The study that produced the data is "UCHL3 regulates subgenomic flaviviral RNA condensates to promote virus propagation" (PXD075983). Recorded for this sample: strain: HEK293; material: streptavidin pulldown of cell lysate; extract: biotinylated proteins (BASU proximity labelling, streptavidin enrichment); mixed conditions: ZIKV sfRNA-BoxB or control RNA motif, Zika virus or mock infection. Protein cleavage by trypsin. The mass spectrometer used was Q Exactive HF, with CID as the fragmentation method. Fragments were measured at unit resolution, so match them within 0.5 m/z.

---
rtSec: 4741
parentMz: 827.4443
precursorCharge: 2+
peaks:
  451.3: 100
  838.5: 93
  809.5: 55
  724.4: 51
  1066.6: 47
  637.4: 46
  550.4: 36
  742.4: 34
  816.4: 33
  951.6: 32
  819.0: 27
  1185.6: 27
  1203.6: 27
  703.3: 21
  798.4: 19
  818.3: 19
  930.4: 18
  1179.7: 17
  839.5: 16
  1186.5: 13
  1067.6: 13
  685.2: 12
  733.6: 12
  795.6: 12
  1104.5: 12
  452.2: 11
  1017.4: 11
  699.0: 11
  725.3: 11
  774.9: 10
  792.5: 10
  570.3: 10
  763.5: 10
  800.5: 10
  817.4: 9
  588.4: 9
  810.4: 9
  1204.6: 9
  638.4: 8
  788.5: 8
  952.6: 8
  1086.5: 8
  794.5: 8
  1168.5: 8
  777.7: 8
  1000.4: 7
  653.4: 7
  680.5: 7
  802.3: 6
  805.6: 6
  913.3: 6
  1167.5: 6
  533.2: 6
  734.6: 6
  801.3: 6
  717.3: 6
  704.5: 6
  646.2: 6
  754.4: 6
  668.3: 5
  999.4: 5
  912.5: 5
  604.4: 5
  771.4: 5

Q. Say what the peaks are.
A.
451.3,y1
550.4,y2
637.4,y3
724.4,y4
838.5,y5
951.6,y6
1066.6,y7
1179.7,y8
699.0,y10++
742.4,y11++
588.4,b6
703.3,b7
816.4,b8
930.4,b9
1017.4,b10
1104.5,b11
1203.6,b12
570.3,b6-H2O
685.2,b7-H2O
798.4,b8-H2O
912.5,b9-H2O
913.3,b9-NH3
999.4,b10-H2O
1000.4,b10-NH3
1086.5,b11-H2O
1185.6,b12-H2O
818.3,p-H2O++
452.2,y1 M+1
638.4,y3 M+1
704.5,b7 M+1
725.3,y4 M+1
817.4,b8 M+1
839.5,y5 M+1
952.6,y6 M+1
1067.6,y7 M+1
1204.6,b12 M+1

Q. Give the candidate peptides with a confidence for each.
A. VASGC(+57.02)LDINSSVK(+304.21) - 0.99

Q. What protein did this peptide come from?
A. Propionyl-CoA carboxylase beta chain, mitochondrial (PCCB, P05166), residues 361 to 373.

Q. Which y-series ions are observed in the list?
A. y1, y2, y3, y4, y5, y6, y7, y8, y10 and y11.